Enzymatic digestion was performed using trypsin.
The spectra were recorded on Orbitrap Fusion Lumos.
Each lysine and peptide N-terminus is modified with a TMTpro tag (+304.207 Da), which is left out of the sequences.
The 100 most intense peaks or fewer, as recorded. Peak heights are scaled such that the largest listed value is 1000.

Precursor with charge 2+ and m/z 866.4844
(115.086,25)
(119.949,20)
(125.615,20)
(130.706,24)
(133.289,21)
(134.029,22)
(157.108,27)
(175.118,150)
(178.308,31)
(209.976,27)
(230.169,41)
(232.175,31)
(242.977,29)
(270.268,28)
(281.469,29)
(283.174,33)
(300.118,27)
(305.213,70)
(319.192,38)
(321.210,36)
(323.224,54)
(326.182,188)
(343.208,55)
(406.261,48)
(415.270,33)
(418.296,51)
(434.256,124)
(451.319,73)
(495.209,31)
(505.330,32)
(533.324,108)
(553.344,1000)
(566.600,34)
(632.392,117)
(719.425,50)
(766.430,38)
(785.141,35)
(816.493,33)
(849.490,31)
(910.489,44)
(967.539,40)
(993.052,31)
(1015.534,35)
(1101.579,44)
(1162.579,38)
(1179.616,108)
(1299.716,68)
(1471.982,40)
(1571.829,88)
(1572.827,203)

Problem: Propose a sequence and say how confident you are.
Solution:
#1 EVVSFTPDPLPAR - high

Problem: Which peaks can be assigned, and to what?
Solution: 157.11 y1-H2O | 175.12 y1 | 305.21 tag ion | 326.18 y3-NH3 | 343.21 y3 | 406.26 a1 | 434.26 b1 | 505.33 a2 | 533.32 b2 | 553.34 y5 | 632.39 b3 | 719.43 b4 | 967.54 b6 | 1179.62 b8

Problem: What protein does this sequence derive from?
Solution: Cytosolic endo-beta-N-acetylglucosaminidase (Engase, Q8BX80), residues 53 to 65.

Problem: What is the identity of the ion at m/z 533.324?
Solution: Identity of m/z 533.324: b2 - the first 2 residues (EV), charge 1+.